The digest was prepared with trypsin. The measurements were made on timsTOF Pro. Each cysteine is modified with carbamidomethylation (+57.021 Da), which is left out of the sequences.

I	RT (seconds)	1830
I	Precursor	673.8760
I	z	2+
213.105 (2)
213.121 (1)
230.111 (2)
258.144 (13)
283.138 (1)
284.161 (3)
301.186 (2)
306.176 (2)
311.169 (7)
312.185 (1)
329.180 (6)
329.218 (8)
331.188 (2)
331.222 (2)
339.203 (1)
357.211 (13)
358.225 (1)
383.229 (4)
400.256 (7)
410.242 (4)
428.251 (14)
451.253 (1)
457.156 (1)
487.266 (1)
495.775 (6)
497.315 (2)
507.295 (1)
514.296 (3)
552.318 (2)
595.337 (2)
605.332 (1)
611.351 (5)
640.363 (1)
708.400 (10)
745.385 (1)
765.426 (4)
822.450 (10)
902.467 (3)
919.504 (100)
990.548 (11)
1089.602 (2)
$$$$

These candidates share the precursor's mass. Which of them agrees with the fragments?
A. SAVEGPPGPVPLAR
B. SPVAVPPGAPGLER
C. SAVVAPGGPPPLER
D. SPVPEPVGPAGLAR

C: SAVVAPGGPPPLER. Matched fragment ions of the b and y series: 2 for A, 1 for B, 12 for C and 1 for D.

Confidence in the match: 0.99
Ion assignments: 258.144 = b3, 283.138 = internal APGG, 329.218 = a4, 339.203 = b4-H2O, 357.211 = b4, 400.256 = a5, 410.242 = b5-H2O, 428.251 = b5, 451.253 = y9-H2O(2+), 487.266 = y10-NH3(2+), 495.775 = y10(2+), 507.295 = b6-H2O, 514.296 = y4, 611.351 = y5, 708.400 = y6, 765.426 = y7, 822.450 = y8, 902.467 = y9-NH3, 919.504 = y9, 990.548 = y10, 1089.602 = y11